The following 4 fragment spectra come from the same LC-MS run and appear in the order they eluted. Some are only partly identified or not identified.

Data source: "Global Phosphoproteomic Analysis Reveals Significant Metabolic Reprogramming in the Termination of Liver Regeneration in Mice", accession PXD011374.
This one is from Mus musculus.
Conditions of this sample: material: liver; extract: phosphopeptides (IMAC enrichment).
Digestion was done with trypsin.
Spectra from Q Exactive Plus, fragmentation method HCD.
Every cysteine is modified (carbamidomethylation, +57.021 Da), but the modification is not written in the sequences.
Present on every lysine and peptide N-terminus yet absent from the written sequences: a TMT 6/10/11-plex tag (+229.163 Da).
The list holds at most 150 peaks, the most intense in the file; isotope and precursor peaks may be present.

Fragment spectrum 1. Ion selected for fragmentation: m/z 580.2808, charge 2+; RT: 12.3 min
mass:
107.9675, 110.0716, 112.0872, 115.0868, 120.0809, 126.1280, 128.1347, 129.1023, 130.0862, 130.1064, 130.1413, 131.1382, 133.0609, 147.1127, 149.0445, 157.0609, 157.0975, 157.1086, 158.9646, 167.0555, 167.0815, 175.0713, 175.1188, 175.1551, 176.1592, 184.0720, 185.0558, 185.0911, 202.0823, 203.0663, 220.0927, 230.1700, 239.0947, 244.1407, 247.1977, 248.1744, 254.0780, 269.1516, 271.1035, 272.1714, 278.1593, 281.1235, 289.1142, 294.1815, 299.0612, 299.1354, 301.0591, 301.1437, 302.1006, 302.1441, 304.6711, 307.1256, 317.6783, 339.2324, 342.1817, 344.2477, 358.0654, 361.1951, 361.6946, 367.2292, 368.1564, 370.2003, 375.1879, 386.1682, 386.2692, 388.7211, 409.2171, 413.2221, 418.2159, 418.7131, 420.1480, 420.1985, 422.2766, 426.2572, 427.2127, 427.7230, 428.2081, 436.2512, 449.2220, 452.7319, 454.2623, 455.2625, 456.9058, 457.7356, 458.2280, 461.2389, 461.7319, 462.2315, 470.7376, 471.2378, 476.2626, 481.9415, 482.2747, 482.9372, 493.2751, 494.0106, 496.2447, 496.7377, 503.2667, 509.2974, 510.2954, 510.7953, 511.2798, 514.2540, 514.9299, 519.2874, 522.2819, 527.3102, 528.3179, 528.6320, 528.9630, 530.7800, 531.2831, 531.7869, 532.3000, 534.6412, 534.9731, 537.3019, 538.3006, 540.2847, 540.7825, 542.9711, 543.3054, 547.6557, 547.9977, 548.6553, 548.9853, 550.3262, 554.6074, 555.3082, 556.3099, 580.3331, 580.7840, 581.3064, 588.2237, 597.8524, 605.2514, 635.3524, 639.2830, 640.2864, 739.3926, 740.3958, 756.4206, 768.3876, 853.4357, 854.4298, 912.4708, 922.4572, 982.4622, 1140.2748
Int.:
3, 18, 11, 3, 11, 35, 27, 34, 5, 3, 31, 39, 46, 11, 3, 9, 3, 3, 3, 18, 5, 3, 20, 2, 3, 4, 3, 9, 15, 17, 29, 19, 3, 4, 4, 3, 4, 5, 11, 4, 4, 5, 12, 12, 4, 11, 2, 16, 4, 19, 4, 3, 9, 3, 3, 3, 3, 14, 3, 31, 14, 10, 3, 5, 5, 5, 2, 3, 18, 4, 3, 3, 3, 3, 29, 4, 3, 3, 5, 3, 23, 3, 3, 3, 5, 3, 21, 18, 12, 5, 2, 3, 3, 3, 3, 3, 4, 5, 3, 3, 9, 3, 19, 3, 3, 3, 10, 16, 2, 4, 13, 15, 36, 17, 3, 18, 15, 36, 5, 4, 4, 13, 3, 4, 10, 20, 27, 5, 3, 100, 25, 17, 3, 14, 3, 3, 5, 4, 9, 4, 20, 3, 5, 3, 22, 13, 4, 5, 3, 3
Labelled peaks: 133.0609: y1 | 220.0927: y2 | 307.1256: y3 | 605.2514: y6 | 367.2292: b1 | 454.2623: b2 | 555.3082: b3 | 739.3926: b5 | 370.2003: b5²⁺ | 853.4357: b6 | 470.7376: b7²⁺ | 514.2540: b8²⁺ | 202.0823: y2-H2O | 203.0663: y2-NH3 | 289.1142: y3-H2O | 588.2237: y6-NH3 | 436.2512: b2-H2O | 537.3019: b3-H2O | 317.6783: b4-H2O²⁺ | 361.1951: b5-H2O²⁺ | 418.2159: b6-H2O²⁺ | 922.4572: b7-H2O | 461.7319: b7-H2O²⁺ | 339.2324: a1 | 527.3102: a3 | 157.0609: internal-SS-H2O | 157.0975: internal-PS-CO | 167.0815: internal-PS-H2O | 175.0713: internal-SS | 185.0911: internal-PS | 281.1235: internal-PSN-H2O | 299.1354: internal-PSN | 386.1682: internal-PSNS | 110.0716: immonium H | 230.1700: whole tag | 126.1280: reporter ion | 128.1347: reporter ion | 130.1413: reporter ion | 131.1382: reporter ion | 361.6946: b5-H2O²⁺+i | 455.2625: b2+i | 462.2315: b7-H2O²⁺+i | 471.2378: b7²⁺+i | 528.3179: a3+i | 538.3006: b3-H2O+i | 556.3099: b3+i | 740.3958: b5+i
Suggested sequence: HSTPSNSSN (0.99)
Calculated mass: 1158.5468 Da
Bond coverage: 7 of 8
From protein: Serine/threonine-protein kinase MRCK beta (Cdc42bpb, Q7TT50)
Location: 1678-1686

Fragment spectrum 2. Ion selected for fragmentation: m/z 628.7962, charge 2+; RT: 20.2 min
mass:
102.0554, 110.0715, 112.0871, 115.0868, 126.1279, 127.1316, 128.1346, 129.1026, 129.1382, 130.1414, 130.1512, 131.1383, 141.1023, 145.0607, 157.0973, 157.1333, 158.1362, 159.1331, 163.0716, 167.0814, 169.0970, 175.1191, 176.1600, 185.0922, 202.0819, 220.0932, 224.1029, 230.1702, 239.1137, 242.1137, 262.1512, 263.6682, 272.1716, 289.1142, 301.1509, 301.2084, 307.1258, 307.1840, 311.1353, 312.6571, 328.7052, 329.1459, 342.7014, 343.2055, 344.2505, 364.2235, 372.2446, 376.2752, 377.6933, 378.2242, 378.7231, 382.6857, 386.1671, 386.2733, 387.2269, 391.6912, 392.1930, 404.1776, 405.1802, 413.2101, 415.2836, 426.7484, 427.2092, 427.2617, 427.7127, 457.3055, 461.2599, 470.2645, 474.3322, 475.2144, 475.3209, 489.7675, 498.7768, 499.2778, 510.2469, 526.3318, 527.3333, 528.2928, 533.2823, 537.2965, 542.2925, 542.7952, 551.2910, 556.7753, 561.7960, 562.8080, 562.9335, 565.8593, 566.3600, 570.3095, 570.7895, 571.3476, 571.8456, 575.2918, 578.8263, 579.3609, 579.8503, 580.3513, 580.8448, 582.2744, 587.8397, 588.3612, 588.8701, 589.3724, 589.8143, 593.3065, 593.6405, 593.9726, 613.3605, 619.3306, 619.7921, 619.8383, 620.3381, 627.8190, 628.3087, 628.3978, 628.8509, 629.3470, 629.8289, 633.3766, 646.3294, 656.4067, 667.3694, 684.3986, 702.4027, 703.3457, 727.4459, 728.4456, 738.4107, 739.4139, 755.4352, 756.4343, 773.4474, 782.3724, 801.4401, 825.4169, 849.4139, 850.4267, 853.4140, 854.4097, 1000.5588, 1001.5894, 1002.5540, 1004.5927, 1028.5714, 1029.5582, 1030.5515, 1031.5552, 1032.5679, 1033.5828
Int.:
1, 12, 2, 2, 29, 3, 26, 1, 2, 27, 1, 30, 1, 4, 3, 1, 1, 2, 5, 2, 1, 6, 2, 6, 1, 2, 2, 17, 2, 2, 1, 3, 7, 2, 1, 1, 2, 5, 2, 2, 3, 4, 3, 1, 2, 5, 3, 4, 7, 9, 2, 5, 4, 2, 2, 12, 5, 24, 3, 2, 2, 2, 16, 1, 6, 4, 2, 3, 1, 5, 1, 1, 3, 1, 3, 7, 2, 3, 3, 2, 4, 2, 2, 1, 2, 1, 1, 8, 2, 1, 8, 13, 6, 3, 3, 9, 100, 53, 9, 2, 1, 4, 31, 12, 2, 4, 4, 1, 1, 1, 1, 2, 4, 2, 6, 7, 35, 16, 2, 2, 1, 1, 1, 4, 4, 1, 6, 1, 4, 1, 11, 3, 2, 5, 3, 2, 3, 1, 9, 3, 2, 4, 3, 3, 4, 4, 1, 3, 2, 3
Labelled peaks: 163.0716: y2 | 220.0932: y3 | 307.1258: y4 | 404.1776: y5 | 475.2144: y6 | 386.2733: b1 | 457.3055: b2 | 782.3724: b5 | 391.6912: b5²⁺ | 853.4140: b6 | 427.2092: b6²⁺ | 145.0607: y2-H2O | 202.0819: y3-H2O | 289.1142: y4-H2O | 386.1671: y5-H2O | 526.3318: b3-H3PO4 | 613.3605: b4-H3PO4 | 684.3986: b5-H3PO4 | 342.7014: b5-H3PO4²⁺ | 382.6857: b5-H2O²⁺ | 755.4352: b6-H3PO4 | 378.2242: b6-H3PO4²⁺ | 426.7484: b7-H3PO4²⁺ | 470.2645: b8-H3PO4²⁺ | 510.2469: b8-H2O²⁺ | 498.7768: b9-H3PO4²⁺ | 542.2925: b10-H3PO4²⁺ | 582.2744: b10-H2O²⁺ | 825.4169: a6 | 619.7921: precursor-H2O²⁺ | 224.1029: internal-PSG-H2O | 242.1137: internal-PSG | 329.1459: internal-PSGS | 112.0871: immonium R-NH3 | 230.1702: whole tag | 126.1279: reporter ion | 127.1316: reporter ion | 128.1346: reporter ion | 129.1382: reporter ion | 130.1414: reporter ion | 131.1383: reporter ion | 343.2055: b5-H3PO4²⁺+i | 378.7231: b6-H3PO4²⁺+i | 392.1930: b5²⁺+i | 405.1802: y5+i | 427.7127: b6²⁺+i | 499.2778: b9-H3PO4²⁺+i | 527.3333: b3-H3PO4+i | 542.7952: b10-H3PO4²⁺+i | 756.4343: b6-H3PO4+i | 854.4097: b6+i
Suggested sequence: RAS(ph)SAAPSGSG (0.98)
Calculated mass: 1255.5761 Da
Bond coverage: 7 of 10
From protein: Pantothenate kinase 2, mitochondrial (Pank2, Q7M753)
Location: 53-63

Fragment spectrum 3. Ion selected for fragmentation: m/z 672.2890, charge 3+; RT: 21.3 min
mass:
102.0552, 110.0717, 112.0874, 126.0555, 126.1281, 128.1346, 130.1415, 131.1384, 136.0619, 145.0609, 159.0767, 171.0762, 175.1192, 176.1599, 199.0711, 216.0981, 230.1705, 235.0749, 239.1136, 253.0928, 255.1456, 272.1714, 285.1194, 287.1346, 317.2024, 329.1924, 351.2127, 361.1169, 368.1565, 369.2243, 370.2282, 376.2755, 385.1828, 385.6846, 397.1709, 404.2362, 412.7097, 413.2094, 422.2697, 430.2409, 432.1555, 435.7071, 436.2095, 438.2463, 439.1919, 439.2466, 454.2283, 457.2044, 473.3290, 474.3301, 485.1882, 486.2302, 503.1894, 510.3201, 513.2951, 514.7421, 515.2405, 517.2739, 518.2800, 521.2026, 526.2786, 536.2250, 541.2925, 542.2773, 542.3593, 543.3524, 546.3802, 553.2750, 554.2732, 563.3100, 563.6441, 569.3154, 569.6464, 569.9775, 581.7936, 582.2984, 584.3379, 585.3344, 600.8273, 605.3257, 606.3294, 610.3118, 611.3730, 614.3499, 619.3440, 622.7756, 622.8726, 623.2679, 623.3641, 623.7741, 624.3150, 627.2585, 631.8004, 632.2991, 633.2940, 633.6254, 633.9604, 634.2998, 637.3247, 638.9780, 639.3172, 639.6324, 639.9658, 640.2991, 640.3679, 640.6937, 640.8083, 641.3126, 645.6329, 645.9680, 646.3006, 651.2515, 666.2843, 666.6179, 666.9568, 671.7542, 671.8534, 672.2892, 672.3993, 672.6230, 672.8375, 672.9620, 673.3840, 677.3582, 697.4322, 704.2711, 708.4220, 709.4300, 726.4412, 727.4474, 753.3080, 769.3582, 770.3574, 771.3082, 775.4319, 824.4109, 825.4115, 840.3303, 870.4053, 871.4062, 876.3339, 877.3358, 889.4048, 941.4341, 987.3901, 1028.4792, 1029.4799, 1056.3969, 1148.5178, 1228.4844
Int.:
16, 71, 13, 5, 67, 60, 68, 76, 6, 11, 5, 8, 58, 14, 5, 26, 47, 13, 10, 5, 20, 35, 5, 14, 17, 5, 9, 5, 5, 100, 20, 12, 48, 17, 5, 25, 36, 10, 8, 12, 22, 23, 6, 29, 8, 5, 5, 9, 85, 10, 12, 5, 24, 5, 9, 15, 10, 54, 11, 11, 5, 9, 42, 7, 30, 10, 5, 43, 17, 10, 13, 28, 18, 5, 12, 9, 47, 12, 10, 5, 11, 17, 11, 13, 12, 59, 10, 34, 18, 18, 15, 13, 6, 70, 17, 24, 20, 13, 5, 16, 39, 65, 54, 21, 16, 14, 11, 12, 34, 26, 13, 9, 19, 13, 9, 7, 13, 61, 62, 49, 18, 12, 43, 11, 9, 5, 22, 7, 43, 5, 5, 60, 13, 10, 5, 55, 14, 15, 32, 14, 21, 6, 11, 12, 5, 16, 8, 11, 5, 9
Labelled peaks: 175.1192: y1 | 272.1714: y2 | 430.2409: y4 | 517.2739: y5 | 632.2991: y6 | 769.3582: y7 | 385.1828: y7²⁺ | 870.4053: y8 | 435.7071: y8²⁺ | 941.4341: y9 | 1028.4792: y10 | 514.7421: y10²⁺ | 622.7756: y12²⁺ | 317.2024: b1 | 627.2585: b3 | 771.3082: b5 | 987.3901: b7 | 255.1456: y2-NH3 | 753.3080: b5-H2O | 840.3303: b6-H2O | 889.4048: b7-H3PO4 | 1148.5178: b10-H3PO4 | 1228.4844: b10-H2O | 639.6324: precursor-H3PO4³⁺ | 666.2843: precursor-H2O³⁺ | 672.2892: precursor³⁺ | 102.0552: immonium E | 110.0717: immonium H | 112.0874: immonium R-NH3 | 230.1705: whole tag | 126.1281: reporter ion | 128.1346: reporter ion | 130.1415: reporter ion | 131.1384: reporter ion | 385.6846: y7²⁺+i | 436.2095: y8²⁺+i | 515.2405: y10²⁺+i | 518.2800: y5+i | 639.9658: precursor-H3PO4³⁺+i | 640.2991: precursor-H3PO4³⁺+2i | 666.6179: precursor-H2O³⁺+i | 666.9568: precursor-H2O³⁺+2i | 672.6230: precursor³⁺+i | 672.9620: precursor³⁺+2i | 770.3574: y7+i | 871.4062: y8+i | 1029.4799: y10+i
Suggested sequence: ST(ph)ESGSESATHDSSAPR (0.90) or S(ph)TESGSESATHDSSAPR (0.05)
Too few site-determining ions to place the modification firmly.
Calculated mass: 2013.8480 Da
Bond coverage: 12 of 16
From protein: Small ribosomal subunit protein bS1m (Mrps28, Q9CY16)
Location: 30-46

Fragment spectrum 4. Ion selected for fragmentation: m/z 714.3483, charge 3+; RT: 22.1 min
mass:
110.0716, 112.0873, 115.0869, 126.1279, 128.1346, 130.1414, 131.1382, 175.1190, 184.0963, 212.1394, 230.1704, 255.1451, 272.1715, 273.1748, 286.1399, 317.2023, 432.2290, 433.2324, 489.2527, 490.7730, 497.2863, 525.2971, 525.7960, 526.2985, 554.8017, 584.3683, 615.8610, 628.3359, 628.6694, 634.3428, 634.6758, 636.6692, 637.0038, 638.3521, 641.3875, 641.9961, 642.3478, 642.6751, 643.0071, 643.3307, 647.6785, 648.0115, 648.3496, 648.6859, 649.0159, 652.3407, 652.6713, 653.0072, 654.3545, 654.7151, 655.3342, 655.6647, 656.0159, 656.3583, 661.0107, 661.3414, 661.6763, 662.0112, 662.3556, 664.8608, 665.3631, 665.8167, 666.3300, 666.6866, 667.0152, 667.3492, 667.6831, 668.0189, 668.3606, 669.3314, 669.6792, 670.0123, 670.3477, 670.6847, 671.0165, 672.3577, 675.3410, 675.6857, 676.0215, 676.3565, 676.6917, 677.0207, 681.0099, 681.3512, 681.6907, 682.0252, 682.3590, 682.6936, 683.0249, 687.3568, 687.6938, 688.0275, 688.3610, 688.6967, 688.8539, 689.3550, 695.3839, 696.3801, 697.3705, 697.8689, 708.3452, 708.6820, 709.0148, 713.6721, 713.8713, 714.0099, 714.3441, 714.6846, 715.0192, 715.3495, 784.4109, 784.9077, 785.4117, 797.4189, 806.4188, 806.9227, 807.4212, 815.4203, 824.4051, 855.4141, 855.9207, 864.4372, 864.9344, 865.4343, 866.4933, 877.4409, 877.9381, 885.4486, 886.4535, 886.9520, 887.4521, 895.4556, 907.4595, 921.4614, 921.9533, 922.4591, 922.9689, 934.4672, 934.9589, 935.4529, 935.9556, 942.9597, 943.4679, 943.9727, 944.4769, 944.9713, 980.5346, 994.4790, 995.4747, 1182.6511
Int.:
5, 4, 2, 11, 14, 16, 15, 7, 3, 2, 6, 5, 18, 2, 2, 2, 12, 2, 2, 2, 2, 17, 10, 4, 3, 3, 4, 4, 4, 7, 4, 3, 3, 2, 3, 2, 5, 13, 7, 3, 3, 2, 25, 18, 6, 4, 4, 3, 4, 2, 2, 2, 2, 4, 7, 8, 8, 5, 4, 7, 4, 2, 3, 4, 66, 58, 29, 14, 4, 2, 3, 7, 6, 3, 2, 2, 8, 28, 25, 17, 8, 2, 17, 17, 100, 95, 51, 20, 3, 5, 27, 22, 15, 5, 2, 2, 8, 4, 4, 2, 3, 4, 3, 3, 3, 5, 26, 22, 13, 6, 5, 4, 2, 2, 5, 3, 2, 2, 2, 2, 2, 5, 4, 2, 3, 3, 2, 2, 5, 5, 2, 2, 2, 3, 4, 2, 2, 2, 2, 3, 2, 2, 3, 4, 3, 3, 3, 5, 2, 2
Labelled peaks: 175.1190: y1 | 272.1715: y2 | 497.2863: y4 | 695.3839: y6 | 525.2971: y9²⁺ | 815.4203: y15²⁺ | 935.4529: b15²⁺ | 255.1451: y2-NH3 | 806.4188: y15-H2O²⁺ | 864.4372: y16-NH3²⁺ | 669.3314: b5-H3PO4 | 907.4595: b7-H3PO4 | 994.4790: b8-H3PO4 | 886.4535: b15-H3PO4²⁺ | 681.6907: precursor-H3PO4³⁺ | 708.3452: precursor-H2O³⁺ | 286.1399: internal-TSP | 110.0716: immonium H | 112.0873: immonium R-NH3 | 230.1704: whole tag | 126.1279: reporter ion | 128.1346: reporter ion | 130.1414: reporter ion | 131.1382: reporter ion | 273.1748: y2+i | 525.7960: y9²⁺+i | 526.2985: y9²⁺+2i | 682.0252: precursor-H3PO4³⁺+i | 682.3590: precursor-H3PO4³⁺+2i | 682.6936: precursor-H3PO4³⁺+3i | 708.6820: precursor-H2O³⁺+i | 709.0148: precursor-H2O³⁺+2i | 806.9227: y15-H2O²⁺+i | 807.4212: y15-H2O²⁺+2i | 864.9344: y16-NH3²⁺+i | 865.4343: y16-NH3²⁺+2i | 886.9520: b15-H3PO4²⁺+i | 887.4521: b15-H3PO4²⁺+2i | 935.9556: b15²⁺+i | 995.4747: b8-H3PO4+i
Suggested sequence: S(ph)N(deam)GPTHTSPTRPTPQPR (0.35)